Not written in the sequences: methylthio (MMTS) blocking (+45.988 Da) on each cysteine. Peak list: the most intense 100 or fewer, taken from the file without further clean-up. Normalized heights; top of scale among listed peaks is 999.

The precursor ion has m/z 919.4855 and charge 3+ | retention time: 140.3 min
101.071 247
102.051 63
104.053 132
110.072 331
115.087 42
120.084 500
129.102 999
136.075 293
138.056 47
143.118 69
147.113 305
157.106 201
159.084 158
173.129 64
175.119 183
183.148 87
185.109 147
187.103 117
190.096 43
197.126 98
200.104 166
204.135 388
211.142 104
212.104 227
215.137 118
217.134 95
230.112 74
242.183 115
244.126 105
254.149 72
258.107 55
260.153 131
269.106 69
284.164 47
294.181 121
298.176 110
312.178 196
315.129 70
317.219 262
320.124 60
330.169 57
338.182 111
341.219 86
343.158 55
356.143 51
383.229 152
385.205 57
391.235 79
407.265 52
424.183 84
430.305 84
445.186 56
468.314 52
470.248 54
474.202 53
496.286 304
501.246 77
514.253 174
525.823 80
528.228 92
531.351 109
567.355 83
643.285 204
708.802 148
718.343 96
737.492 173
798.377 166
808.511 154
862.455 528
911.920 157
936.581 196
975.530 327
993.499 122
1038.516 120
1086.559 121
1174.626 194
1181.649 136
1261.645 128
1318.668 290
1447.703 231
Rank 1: KLPLTALAQNMQEGSAQLSDETLLGK (high, 99%)
Modified residues: none
Formula: C118H202N32O41S
Monoisotopic mass: 2755.4426 Da
Precursor error: -2.9 ppm
Matched intensity: 45%
Backbone bonds with an ion: 17 of 25
Source protein: Rho GTPase-activating protein 17 (ARHGAP17, A0A8V0Z535)
Precursor neutral mass: 2755.435 Da
Residues the ladder does not order: K1-L2, P3-L7, A16-Q17, S19-E21
What each peak is: 101.071 Imm-Q, 104.053 Imm-M, 129.102 y1-18, 147.113 y1, 204.135 y2, 242.183 b2, 315.129 int QEG, 317.219 y3, 383.229 int PLTA, 430.305 y4, 445.186 int AQNM, 525.823 b10^2+, 531.351 y5, 737.492 b7, 808.511 b8, 862.455 y8, 936.581 b9, 975.530 y9, 1086.559 y10-17, 1174.626 y11, 1181.649 b11, 1261.645 y12, 1318.668 y13, 1447.703 y14

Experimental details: The analysed material came from Gallus gallus. Sample conditions: strain: specific-pathogen-free White Leghorn; material: spleen; time: 4 days post-infection. Protease used: trypsin. What were the spectra measured on? Q Exactive.